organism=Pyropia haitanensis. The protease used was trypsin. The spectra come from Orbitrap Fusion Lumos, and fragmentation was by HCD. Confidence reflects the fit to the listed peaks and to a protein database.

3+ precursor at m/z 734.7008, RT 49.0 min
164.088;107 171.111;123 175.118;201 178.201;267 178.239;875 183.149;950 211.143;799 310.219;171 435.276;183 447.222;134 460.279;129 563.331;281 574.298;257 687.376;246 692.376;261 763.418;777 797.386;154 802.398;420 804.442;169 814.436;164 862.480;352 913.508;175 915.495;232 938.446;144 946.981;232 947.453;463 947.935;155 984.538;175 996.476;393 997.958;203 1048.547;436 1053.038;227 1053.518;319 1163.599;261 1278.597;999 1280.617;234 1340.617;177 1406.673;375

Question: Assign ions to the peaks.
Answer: 175.118 is y1; 435.276 is y3; 563.331 is y4; 692.376 is y5; 763.418 is y6; 862.480 is y7; 1048.547 is y9; 1278.597 is y11; 1406.673 is y12; 996.476 is y17++; 1053.038 is y18++; 211.143 is b2; 1340.617 is b12; 938.446 is y16-NH3++; 183.149 is a2

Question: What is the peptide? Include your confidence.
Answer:
1) PLVADNWKDDGEVAEQFIR | 0.99